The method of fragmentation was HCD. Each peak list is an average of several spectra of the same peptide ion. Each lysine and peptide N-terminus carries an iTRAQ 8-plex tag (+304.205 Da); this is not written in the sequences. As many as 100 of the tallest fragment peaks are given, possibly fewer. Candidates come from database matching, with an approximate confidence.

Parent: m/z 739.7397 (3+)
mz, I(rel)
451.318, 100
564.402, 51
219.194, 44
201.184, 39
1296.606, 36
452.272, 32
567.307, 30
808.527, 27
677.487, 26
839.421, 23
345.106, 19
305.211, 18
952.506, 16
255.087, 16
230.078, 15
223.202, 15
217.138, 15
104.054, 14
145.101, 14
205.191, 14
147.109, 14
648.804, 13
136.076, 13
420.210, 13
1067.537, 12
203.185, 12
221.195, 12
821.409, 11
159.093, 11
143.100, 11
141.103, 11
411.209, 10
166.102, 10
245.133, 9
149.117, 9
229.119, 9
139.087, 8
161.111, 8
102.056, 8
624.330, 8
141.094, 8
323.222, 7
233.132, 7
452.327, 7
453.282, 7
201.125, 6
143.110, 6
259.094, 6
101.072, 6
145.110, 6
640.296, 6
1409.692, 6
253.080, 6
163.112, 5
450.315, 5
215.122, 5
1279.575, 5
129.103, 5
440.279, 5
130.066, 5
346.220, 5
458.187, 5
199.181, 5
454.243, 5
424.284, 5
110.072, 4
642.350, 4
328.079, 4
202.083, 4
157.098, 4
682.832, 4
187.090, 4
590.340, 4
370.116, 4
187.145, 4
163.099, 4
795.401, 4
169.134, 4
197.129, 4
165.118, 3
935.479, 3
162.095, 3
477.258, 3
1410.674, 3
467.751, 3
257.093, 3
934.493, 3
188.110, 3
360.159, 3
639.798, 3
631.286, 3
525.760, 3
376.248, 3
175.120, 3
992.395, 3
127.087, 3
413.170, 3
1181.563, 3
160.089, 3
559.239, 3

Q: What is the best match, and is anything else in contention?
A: FN[+0.9840]GNTLDNDIMLIK
Conf.: almost certain
Alternatives: n/a

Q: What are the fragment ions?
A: [(104.054, "Imm-M"), (305.211, "cleaved tag"), (345.106, "internal-DND"), (360.159, "internal-DIM"), (424.284, "a1"), (451.318, "y1"), (452.327, "y1 iso1"), (458.187, "internal-LDND"), (564.402, "y2"), (567.307, "b2"), (624.330, "b3"), (677.487, "y3"), (808.527, "y4"), (821.409, "b5-H2O"), (839.421, "b5"), (934.493, "b6-H2O"), (935.479, "b6-NH3"), (952.506, "b6"), (1067.537, "b7"), (1181.563, "b8"), (1279.575, "b9-NH3"), (1296.606, "b9"), (1409.692, "b10"), (1410.674, "b10 iso1")]

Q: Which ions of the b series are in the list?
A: b2, b3, b5, b6, b7, b8, b9 and b10.

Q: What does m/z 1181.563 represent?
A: The ion b8 gives the peak at m/z 1181.563; it corresponds to the first 8 residues (FNGNTLDN), charge 1+.